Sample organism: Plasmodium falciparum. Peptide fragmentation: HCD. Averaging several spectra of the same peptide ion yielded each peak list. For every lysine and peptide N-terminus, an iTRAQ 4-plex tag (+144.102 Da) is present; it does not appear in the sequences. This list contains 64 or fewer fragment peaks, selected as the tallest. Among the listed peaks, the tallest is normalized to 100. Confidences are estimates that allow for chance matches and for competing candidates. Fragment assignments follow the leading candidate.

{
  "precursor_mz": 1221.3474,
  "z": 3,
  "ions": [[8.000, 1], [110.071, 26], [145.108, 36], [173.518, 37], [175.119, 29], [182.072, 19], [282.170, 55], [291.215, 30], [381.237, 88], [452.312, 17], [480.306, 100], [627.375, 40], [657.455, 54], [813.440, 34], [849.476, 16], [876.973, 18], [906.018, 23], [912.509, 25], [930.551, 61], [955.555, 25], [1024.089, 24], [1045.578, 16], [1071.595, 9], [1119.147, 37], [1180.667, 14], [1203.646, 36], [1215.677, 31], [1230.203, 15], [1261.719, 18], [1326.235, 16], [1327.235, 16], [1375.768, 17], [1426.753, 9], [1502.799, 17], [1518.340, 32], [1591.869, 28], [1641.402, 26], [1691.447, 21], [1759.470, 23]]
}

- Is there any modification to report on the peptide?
  No, none to report.

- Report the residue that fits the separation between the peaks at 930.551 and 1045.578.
  gap=115.027; residue=aspartate (D); residue mass=115.027

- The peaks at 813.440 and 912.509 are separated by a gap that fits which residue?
  The match is valine (V): gap 99.069, residue mass 99.068.

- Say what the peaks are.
  110.071 = Imm-H | 145.108 = intact tag | 175.119 = y(1) | 282.170 = b(1) | 381.237 = b(2) | 452.312 = a(3) | 480.306 = b(3) | 627.375 = b(4) | 657.455 = y(4) | 813.440 = b(6) | 849.476 = b(13)++ | 876.973 = y(15)++ | 906.018 = b(14)++ | 912.509 = b(7) | 930.551 = y(7) | 955.555 = b(15)++ | 1024.089 = b(16)++ | 1045.578 = y(8) | 1119.147 = y(18)++ | 1180.667 = b(19)++ | 1203.646 = y(10) | 1215.677 = prec-NH3+++ | 1230.203 = b(20)++ | 1261.719 = y(21)++ | 1326.235 = y(22)++ | 1375.768 = y(23)++ | 1502.799 = y(13) | 1518.340 = y(26)++ | 1591.869 = y(27)++ | 1641.402 = y(28)++

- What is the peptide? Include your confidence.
  HVVFGEVVEGLDKLVHIEAVGTDSGEPLKR (prob. 0.99)

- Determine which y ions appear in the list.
  y1, y4, y7, y8, y10, y13, y15, y18, y21, y22, y23, y26, y27 and y28.

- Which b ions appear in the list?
  b1, b2, b3, b4, b6, b7, b13, b14, b15, b16, b19 and b20.

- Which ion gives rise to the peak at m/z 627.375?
  Assignment for m/z 627.375: b(4), i.e. the first 4 residues (HVVF), charge 1+.